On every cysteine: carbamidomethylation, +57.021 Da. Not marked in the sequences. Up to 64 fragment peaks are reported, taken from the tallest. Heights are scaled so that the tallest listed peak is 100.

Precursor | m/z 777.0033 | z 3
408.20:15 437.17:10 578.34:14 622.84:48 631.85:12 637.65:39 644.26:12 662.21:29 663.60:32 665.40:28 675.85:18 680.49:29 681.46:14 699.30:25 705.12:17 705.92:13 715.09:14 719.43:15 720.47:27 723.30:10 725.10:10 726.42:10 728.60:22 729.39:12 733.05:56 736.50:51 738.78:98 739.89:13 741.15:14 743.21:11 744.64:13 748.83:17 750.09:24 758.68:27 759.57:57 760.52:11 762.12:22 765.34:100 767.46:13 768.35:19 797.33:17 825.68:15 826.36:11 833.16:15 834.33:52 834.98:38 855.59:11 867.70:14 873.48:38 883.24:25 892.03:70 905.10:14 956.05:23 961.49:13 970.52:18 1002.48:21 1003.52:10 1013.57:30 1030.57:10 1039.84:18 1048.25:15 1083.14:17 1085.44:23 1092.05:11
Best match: DTSDKDGNHDNQEHASGISSSK (firm, 99%)
Modified residues: none
Monoisotopic mass: 2327.9850 Da
Precursor mass error: +1.3 ppm
Bonds covered: 16 of 21
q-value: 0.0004
Observed mass: 2327.988 Da
Fragment matches:
408.20 15 y4
437.17 10 none
578.34 14 y6
622.84 48 y12++
631.85 12 none
637.65 39 y18+++
644.26 12 b6-H2O
662.21 29 b6
663.60 32 none
665.40 28 y7
675.85 18 none
680.49 29 y13++
681.46 14 none
699.30 25 none
705.12 17 none
705.92 13 none
715.09 14 none
719.43 15 y8-NH3 or b7
720.47 27 none
723.30 10 none
725.10 10 none
726.42 10 none
728.60 22 none
729.39 12 none
733.05 56 none
736.50 51 y8
738.78 98 y21+++
739.89 13 none
741.15 14 none
743.21 11 none
744.64 13 none
748.83 17 y14++
750.09 24 none
758.68 27 none
759.57 57 none
760.52 11 none
762.12 22 none
765.34 100 none
767.46 13 none
768.35 19 none
797.33 17 none
825.68 15 none
826.36 11 none
833.16 15 none
834.33 52 y16++
834.98 38 none
855.59 11 none
867.70 14 none
873.48 38 y9
883.24 25 none
892.03 70 y17++
905.10 14 b17++
956.05 23 y18++
961.49 13 b18++
970.52 18 b9
1002.48 21 y10
1003.52 10 y10 M+1
1013.57 30 y19++
1030.57 10 none
1039.84 18 none
1048.25 15 none
1083.14 17 b21-H2O++
1085.44 23 b10
1092.05 11 b21++

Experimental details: Recorded for this sample: run type: standard; material: synthetic tryptic peptide pool. Precursors were fragmented using CID; instrument: Orbitrap Fusion ETD. MS2 resolution: low (0.5 m/z tolerance). Sample: chemically synthesised peptides.